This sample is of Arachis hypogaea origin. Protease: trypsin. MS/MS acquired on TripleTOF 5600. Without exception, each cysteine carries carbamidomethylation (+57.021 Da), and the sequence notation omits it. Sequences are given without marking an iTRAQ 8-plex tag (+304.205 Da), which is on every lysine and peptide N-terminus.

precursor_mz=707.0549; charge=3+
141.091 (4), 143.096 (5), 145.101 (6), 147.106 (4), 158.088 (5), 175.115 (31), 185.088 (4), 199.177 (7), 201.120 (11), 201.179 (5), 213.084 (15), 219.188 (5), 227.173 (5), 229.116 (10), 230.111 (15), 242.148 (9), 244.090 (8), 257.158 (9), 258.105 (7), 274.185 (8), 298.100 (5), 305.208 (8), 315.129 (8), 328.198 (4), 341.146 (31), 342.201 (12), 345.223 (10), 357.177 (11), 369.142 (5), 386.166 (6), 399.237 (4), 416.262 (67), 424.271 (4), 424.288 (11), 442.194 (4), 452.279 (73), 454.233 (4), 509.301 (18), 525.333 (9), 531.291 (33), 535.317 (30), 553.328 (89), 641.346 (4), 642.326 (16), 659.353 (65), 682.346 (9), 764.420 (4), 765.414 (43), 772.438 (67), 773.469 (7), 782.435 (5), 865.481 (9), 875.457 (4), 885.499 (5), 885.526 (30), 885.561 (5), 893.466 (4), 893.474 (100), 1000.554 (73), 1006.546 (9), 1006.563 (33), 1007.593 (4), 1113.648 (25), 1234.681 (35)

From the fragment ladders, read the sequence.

The precursor ion at m/z 707.0549 carries charge 3+, so its neutral mass is 2118.143 Da.

y-ion ladder, read starting at the C-terminus, from H2O plus a proton (19.018):
y2 274.185: +255.167 = a gap consistent with R + V
y3 345.223: +71.038 = A
y4 416.262: +71.039 = A
y5 531.291: +115.029 = D
y6 659.353: +128.062 = Q
y7 772.438: +113.085 = L/I
y8 885.526: +113.088 = L/I
y9 1000.554: +115.028 = D
y10 1113.648: +113.094 = L/I
From the final y ion to the full peptide (MH+): 1005.50 = a gap (residues unknown)

Take a proton (1.007) as the start and read the b series from the N-terminus:
b1 452.279: +451.272 = F with the terminal +304.21
b2 553.328: +101.049 = T
b4 765.414: +212.086 = a gap consistent with D + P
b5 893.466: +128.052 = Q
b6 1006.546: +113.080 = L/I

Together the steps give FT[gap 212.086]QLLDLLQDAA[gap 255.167], with each open stretch written as its mass. Mass does not tell L from I, so L stands for either.

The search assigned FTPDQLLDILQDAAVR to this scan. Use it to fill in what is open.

Gap 212.086 -> PD (212.080)
Gap 255.167 -> VR (255.170)
The peptide's calculated mass is 2118.163 Da.

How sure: 99%
Explained peaks: 257.16 is y2-NH3, 274.19 is y2, 315.13 is internal-QDA, 328.20 is y3-NH3, 341.15 is internal-PDQ, 342.20 is internal-LLD, 345.22 is y3, 357.18 is internal-DQL, 386.17 is internal-QDAA, 399.24 is y4-NH3, 416.26 is y4, 424.29 is a1, 442.19 is internal-TPDQ, 452.28 is b1, 454.23 is internal-PDQL, 525.33 is a2, 531.29 is y5, 535.32 is b2-H2O, 553.33 is b2, 641.35 is y6-H2O, 642.33 is y6-NH3, 659.35 is y6, 682.35 is internal-PDQLLD, 765.41 is b4, 772.44 is y7, 865.48 is a5, 875.46 is b5-H2O, 885.53 is y8, 893.47 is b5, 1000.55 is y9, 1006.55 is b6, 1113.65 is y10, 1234.68 is b8